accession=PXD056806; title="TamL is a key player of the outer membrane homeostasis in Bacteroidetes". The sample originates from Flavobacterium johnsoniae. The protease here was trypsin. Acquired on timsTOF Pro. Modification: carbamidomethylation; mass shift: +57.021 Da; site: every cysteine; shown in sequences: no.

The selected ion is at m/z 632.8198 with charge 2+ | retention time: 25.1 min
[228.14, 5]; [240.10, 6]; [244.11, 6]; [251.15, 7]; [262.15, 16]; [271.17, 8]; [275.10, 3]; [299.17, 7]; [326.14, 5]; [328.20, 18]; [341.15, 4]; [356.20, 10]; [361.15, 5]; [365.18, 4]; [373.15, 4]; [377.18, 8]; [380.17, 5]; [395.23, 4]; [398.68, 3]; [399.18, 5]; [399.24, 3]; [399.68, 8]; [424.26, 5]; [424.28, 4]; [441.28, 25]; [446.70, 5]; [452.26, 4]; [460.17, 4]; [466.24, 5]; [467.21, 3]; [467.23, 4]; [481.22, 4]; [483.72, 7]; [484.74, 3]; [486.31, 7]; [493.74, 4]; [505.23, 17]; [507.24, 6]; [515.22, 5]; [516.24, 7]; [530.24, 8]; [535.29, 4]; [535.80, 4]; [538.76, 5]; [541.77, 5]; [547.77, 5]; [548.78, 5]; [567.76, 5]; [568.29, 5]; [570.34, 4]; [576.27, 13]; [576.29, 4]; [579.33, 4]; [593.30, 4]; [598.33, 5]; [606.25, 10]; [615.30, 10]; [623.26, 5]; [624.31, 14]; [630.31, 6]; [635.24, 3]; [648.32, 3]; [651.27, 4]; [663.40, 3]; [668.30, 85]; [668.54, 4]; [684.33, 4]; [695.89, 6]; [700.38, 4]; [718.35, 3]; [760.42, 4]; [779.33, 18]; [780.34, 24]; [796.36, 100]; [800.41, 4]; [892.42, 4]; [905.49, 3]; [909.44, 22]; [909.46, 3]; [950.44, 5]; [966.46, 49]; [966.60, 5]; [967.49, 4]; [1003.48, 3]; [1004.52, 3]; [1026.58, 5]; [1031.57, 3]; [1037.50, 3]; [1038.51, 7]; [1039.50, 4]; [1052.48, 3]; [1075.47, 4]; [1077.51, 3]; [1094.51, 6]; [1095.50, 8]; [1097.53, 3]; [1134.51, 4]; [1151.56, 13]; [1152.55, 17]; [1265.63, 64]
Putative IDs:
  IGGAGLQYQDSR	secure, 99%
Chemical formula: C53H85N17O19 | Theoretical neutral mass: 1263.6208 Da | Precursor error: +3.4 ppm | Share of listed intensity explained: 52% | Bond coverage: 10 of 11 | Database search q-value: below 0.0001 | Protein: Protein involved in gliding motility SprA (SAMN05444388_101261, A0A1M5G5I4) | Residues: 1332-1343 | Protein's organism: Flavobacterium johnsoniae | Neutral mass: 1263.625 Da
Marked peaks: y6 796.36; y5 668.30; y8 966.46; y7 909.44; a5 328.20; y6-NH3 779.33; y11 isotope 1152.55; y4 505.23; y2 262.15; p-NH3^2 624.31; y11^2 576.27; y11 1151.56; b5 356.20; y3 377.18; a4 271.17; b4 299.17; y10 1094.51; b3 228.14; y11-NH3^2 567.76; y10^2 547.77; y10-H2O^2 538.76; b7-H2O 579.33; y11-NH3 1134.51; y5-NH3 651.27; y7-NH3 892.42; y9 1037.50; y10-NH3 1077.51; b10 1003.48; y6^2 398.68